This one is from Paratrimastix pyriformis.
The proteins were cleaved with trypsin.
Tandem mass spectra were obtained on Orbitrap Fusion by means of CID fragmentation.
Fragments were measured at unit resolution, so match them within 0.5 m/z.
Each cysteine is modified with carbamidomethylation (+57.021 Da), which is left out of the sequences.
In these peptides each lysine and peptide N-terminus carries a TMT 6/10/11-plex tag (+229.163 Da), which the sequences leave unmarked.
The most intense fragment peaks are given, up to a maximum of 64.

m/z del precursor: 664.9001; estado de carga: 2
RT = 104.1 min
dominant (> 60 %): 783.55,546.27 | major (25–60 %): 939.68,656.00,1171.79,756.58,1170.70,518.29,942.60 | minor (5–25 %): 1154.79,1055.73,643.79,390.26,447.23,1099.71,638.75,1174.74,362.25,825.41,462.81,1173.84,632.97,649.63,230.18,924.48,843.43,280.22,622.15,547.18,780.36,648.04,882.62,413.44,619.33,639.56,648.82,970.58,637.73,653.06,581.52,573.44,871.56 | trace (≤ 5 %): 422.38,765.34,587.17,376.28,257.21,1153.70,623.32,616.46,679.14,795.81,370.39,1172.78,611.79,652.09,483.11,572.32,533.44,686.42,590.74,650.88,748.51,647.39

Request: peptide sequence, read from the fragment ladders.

For precursor m/z 664.9001 and charge 2+: neutral mass 1327.786 Da.

y series, read from the C-terminus, beginning at water plus a proton (19.018):
y(n) 573.44: +554.42 = unidentified residues
y(n) 783.55: +210.11 = tentatively L/I + P, order unknown
y(n) 882.62: +99.07 = V
y(n) 939.68: +57.06 = G
From the end of the y ladder to the whole peptide (MH+): 389.11 = C(+57.02) with the terminal +229.16

b ladder, read from the N-terminal end, beginning with a proton (1.007):
b1 390.26: +389.25 = C(+57.02) with the terminal +229.16
b2 447.23: +56.97 = G
b3 546.27: +99.04 = V
b5 756.58: +210.31 = tentatively L/I + P, order unknown
b6 843.43: +86.85 = S
b7 942.60: +99.17 = V
b8 1055.73: +113.13 = L/I
b9 1154.79: +99.06 = V
Remainder from the last b ion to MH+ minus water: 155.99 = R

Result: CGV[210.31]SVLVR, incomplete where a mass is shown. Mass does not tell L from I, so L stands for either.

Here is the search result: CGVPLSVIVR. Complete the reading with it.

PL weighs 210.137, for the gap of 210.31.
The peptide's calculated mass is 1327.785 Da.

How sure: 99%
Ions assigned: 257.21 = y2-NH3 | 362.25 = a1 | 370.39 = y3-NH3 | 390.26 = b1 | 447.23 = b2 | 518.29 = a3 | 546.27 = b3 | 547.18 = b3 13C | 573.44 = y5 | 656.00 = p-H2O++ | 756.58 = b5 | 783.55 = y7 | 843.43 = b6 | 882.62 = y8 | 939.68 = y9 | 942.60 = b7 | 1055.73 = b8 | 1154.79 = b9